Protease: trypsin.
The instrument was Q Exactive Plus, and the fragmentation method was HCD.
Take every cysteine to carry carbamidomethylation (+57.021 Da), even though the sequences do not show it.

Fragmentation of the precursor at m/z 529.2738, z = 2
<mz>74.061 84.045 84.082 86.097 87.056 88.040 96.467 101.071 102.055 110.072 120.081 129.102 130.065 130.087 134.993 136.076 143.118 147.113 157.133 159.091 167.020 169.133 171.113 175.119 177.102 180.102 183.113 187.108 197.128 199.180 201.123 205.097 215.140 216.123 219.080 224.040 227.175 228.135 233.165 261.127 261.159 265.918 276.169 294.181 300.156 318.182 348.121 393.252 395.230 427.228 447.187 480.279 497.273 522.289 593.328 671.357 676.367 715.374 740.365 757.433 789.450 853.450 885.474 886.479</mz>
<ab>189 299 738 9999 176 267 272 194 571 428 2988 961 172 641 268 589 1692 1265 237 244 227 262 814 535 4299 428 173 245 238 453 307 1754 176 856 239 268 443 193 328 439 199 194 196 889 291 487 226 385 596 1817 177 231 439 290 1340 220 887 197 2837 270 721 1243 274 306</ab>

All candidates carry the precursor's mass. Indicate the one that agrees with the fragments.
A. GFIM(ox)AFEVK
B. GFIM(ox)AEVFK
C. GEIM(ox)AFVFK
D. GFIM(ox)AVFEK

B.

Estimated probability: 99%
Fragment assignments: 84.045 is Imm-E-H2O; 84.082 is Imm-K-NH3; 86.097 is Imm-L/I; 102.055 is Imm-E; 120.081 is Imm-F; 129.102 is y1-H2O; 130.087 is y1-NH3; 147.113 is y1; 177.102 is a2; 205.097 is b2; 219.080 is M(ox)A internal; 233.165 is FI-CO internal; 261.127 is IM(ox) internal; 261.159 is FI internal; 276.169 is y2-H2O; 294.181 is y2; 300.156 is AEV internal; 318.182 is b3; 348.121 is M(ox)AE internal; 393.252 is y3; 395.230 is y7-CH4SO++; 427.228 is y7++; 447.187 is M(ox)AEV internal; 497.273 is precursor-CH4SO++; 522.289 is y4; 593.328 is y5; 676.367 is y6-CH4SO; 740.365 is y6; 789.450 is y7-CH4SO; 853.450 is y7